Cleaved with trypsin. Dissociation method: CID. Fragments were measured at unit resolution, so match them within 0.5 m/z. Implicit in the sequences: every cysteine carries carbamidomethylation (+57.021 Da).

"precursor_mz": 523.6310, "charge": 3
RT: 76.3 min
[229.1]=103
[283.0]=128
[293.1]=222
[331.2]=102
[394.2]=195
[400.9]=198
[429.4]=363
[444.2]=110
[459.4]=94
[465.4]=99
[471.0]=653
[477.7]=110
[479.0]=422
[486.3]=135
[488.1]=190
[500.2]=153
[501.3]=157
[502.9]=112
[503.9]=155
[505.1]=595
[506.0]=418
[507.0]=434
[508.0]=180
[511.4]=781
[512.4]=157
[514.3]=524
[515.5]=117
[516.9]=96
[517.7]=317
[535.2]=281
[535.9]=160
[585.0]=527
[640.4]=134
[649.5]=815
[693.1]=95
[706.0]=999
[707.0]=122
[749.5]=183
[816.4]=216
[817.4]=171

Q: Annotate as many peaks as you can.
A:
- y7^2, 429.4
- y12^3, 471.0
- y8^2, 479.0
- b5 or y13^3, 500.2
- precursor-H2O^3, 517.7
- y9^2, 535.2
- y10^2, 585.0
- y11^2, 649.5
- y12^2, 706.0
- y13^2, 749.5

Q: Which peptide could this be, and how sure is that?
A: ASLEVLVGDLHFLR 99%

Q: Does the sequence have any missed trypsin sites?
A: No missed sites.

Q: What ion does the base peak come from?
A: Identity of m/z 706.0: y12^2 - the last 12 residues (LEVLVGDLHFLR), charge 2+.